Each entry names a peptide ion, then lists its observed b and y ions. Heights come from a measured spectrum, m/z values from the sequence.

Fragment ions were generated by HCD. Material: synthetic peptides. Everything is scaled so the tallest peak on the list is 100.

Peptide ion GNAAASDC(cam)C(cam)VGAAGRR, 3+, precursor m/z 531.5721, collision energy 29
172.072/18 (b2)
243.109/17 (b3)
314.146/5 (b4)
503.737/10 (y9^2)
561.251/12 (y10^2)
604.767/45 (y11^2)
640.285/100 (y12^2)
675.804/63 (y13^2)
711.322/33 (y14^2)

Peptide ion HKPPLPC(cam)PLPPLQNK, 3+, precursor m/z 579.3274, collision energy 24
147.113/1 (y1)
261.156/5 (y2)
266.161/11 (b2)
287.179/4 (b5^2)
335.705/8 (b6^2)
348.706/22 (y6^2)
415.721/56 (b7^2)
453.774/8 (y8^2)
464.247/15 (b8^2)
520.789/76 (b9^2)
569.315/4 (b10^2)
573.351/17 (b5)
582.316/29 (y10^2)
599.351/5 (y5)
674.384/4 (b12^2)
696.404/100 (y6)
735.911/18 (y13^2)
738.413/7 (b13^2)
795.435/3 (b14^2)
799.958/3 (y14^2)
809.488/4 (y7)
830.434/13 (b7)
906.541/54 (y8)
1040.571/8 (b9)
1066.571/4 (y9)
1163.624/2 (y10)

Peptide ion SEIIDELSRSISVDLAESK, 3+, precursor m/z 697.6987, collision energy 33
147.113/11 (y1)
217.082/100 (b2)
234.145/33 (y2)
330.166/38 (b3)
363.187/10 (y3)
434.225/13 (y4)
443.250/4 (b4)
522.272/1 (b9^2)
547.309/22 (y5)
558.277/1 (b5)
602.830/4 (y11^2)
646.346/10 (y12^2)
662.336/15 (y6)
702.888/11 (y13^2)
715.380/1 (b13^2)
761.404/6 (y7)
767.410/29 (y14^2)
800.404/1 (b7)
824.923/90 (y15^2)
848.436/30 (y8)
881.465/89 (y16^2)
938.007/54 (y17^2)
961.520/3 (y9)
1002.528/1 (y18^2)
1043.537/2 (b9)
1048.552/4 (y10)
1130.569/6 (b10)

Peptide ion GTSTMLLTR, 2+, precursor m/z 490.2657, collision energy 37
159.076/34 (b2)
175.119/100 (y1)
276.167/31 (y2)
389.251/55 (y3)
502.335/93 (y4)
633.375/69 (y5)
734.423/40 (y6)
821.455/71 (y7)

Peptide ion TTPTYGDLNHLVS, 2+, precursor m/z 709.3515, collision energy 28
106.050/1 (y1)
203.103/17 (b2)
205.118/3 (y2)
300.155/1 (b3)
318.202/1 (y3)
401.203/1 (b4)
455.261/3 (y4)
509.254/1 (y9^2)
550.754/1 (b10^2)
559.777/1 (y10^2)
564.266/1 (b5)
569.304/2 (y5)
607.296/1 (b11^2)
608.304/100 (y11^2)
621.288/1 (b6)
656.830/1 (b12^2)
658.828/2 (y12^2)
682.388/2 (y6)
797.415/1 (y7)
854.437/9 (y8)
1017.500/11 (y9)
1118.548/5 (y10)
1213.585/1 (b11)
1215.600/19 (y11)

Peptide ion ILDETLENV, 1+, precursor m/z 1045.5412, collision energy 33
227.175/65 (b2)
232.129/26 (y2)
342.202/100 (b3)
471.245/37 (b4)
572.293/98 (b5)

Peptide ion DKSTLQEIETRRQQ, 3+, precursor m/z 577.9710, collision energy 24
147.076/1 (y1)
244.129/14 (b2)
331.161/3 (b3)
344.696/5 (y5^2)
432.209/1 (b4)
465.759/4 (y7^2)
530.281/2 (y8^2)
545.293/1 (b5)
573.288/1 (b10^2)
594.310/7 (y9^2)
650.852/8 (y10^2)
701.376/22 (y11^2)
729.389/1 (b12^2)
744.892/100 (y12^2)
802.394/1 (b7)
808.939/1 (y13^2)
1044.521/1 (b9)

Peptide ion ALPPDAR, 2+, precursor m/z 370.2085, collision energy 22
175.119/1 (y1)
185.128/7 (b2)
229.622/2 (y4^2)
246.156/6 (y2)
278.148/100 (y5^2)
282.181/1 (b3)
334.690/1 (y6^2)
361.183/1 (y3)
458.236/10 (y4)
555.289/34 (y5)

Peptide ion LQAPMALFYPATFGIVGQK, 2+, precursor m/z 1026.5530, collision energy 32
147.113/4 (y1)
242.150/44 (b2)
275.171/1 (y2)
313.187/18 (b3)
332.193/17 (y3)
410.240/2 (b4)
431.261/22 (y4)
509.290/2 (y10^2)
541.280/4 (b5)
544.345/3 (y5)
601.367/19 (y6)
612.317/9 (b6)
725.401/6 (b7)
748.435/12 (y7)
849.483/14 (y8)
870.463/3 (y16^2)
872.470/6 (b8)
905.982/1 (y17^2)
920.520/5 (y9)
1017.573/100 (y10)
1035.533/4 (b9)
1180.636/43 (y11)
1327.704/34 (y12)
1440.789/15 (y13)
1451.739/1 (b13)
1511.826/8 (y14)
1642.866/1 (y15)
1739.919/7 (y16)
1810.956/2 (y17)